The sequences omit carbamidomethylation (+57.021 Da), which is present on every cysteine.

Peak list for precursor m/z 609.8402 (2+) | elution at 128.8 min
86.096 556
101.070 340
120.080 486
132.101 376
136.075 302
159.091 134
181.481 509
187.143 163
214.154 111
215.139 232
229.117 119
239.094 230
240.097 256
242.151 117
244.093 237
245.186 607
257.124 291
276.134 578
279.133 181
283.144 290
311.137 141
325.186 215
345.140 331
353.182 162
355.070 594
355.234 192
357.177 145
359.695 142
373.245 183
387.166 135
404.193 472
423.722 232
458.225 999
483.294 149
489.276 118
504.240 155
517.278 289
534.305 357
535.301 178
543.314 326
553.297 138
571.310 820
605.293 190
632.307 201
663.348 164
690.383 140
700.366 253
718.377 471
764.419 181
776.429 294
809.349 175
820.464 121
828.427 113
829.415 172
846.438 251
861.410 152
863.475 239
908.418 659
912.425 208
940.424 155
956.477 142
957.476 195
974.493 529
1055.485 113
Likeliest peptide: ITQDIFQQLL (firm)
Elemental formula: C56H91N13O17 | Theoretical neutral mass: 1217.6656 Da | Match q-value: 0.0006 | From protein: Methionine--tRNA ligase, cytoplasmic (MARS1, P56192) | Location: 365-374 | Protein's organism: Homo sapiens
Ions assigned: y1 +L = 132.101 | y2 +L = 245.186 | y3 +Q = 373.245 | b2 +IT = 215.139 | b4 +QD = 458.225 | b5 +I = 571.310 | b6 +F = 718.377 | b7 +Q = 846.438 | b8 +Q = 974.493 | y3-H2O = 355.234 | y4-H2O = 483.294 | b3-H2O = 325.186 | b5-H2O = 553.297 | b6-H2O = 700.366 | b7-H2O = 828.427 | b7-NH3 = 829.415 | b8-H2O = 956.477 | b8-NH3 = 957.476 | a2 = 187.143 | a5 = 543.314 | a6 = 690.383 | int TQD = 345.140 | int QDI = 357.177 | int FQQ = 404.193 | int IFQQ = 517.278 | imm L/I = 86.096 | imm Q = 101.070 | imm F = 120.080

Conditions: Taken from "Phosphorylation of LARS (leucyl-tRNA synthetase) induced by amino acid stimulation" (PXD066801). Derived from Homo sapiens. Conditions of this sample: strain: HEK293T; material: cells; genotype: overexpression of FLAG-tagged LARS; extract: anti-FLAG affinity purification, in-gel digest of LARS band. Proteins were subjected to digestion with trypsin. Acquisition was done on Orbitrap Eclipse.